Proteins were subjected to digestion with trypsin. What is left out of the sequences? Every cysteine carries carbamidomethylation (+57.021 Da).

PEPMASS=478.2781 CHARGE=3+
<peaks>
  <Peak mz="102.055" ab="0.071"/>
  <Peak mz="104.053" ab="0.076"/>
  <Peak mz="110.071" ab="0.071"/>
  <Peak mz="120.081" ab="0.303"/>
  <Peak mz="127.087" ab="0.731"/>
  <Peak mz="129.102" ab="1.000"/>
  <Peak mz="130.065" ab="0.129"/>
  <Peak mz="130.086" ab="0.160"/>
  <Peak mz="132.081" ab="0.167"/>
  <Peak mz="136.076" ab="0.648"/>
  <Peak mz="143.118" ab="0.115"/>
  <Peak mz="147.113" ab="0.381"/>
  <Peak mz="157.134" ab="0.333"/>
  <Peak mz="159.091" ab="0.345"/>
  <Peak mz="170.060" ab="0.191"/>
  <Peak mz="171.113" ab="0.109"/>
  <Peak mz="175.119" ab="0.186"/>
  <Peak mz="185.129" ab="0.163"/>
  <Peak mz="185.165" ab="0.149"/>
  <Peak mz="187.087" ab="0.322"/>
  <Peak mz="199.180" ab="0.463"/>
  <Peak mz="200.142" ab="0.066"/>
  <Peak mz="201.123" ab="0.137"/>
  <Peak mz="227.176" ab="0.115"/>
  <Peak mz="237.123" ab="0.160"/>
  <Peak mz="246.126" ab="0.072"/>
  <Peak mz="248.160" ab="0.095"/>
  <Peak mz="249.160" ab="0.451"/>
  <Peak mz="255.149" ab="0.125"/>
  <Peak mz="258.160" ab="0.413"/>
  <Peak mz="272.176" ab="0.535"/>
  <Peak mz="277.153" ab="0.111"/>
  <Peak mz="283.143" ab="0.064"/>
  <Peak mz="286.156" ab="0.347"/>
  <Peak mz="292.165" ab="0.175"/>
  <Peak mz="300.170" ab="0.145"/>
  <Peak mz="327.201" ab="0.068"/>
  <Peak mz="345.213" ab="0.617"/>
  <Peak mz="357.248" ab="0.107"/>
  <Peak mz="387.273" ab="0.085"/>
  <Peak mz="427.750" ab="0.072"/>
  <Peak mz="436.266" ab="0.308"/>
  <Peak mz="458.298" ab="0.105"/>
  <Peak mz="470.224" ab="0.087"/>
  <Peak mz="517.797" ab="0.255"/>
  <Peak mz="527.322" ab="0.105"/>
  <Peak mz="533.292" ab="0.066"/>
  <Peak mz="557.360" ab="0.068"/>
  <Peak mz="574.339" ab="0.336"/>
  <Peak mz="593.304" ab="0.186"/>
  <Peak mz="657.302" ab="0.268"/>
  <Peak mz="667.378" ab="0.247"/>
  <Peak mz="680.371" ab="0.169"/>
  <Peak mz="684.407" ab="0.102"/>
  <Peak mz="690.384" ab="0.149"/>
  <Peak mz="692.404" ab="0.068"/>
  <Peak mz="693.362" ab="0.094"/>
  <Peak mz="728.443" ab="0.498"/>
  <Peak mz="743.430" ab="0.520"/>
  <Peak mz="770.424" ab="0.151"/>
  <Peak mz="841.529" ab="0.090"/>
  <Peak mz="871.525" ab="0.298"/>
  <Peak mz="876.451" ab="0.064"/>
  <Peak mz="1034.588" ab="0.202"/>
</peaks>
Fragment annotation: 102.055 [imm. E], 129.102 [y1-H2O], 130.086 [y1-NH3], 136.076 [imm. Y], 147.113 [y1], 159.091 [imm. W], 248.160 [y2], 258.160 [a2], 286.156 [b2], 327.201 [y3-H2O], 345.213 [y3], 427.750 [y8-NH3²⁺], 436.266 [y8²⁺], 458.298 [y4], 517.797 [y9²⁺], 557.360 [y5], 574.339 [y10²⁺], 667.378 [y11²⁺], 743.430 [y7], 871.525 [y8], 1034.588 [y9]
Match: VWIYKGEVLPTK, 99%
PTMs: none; Molecular formula: C70H109N15O17; Monoisotopic mass: 1431.8126 Da; Mass error: -0.1 ppm; Explained intensity: 45%; Neutral mass: 1431.812 Da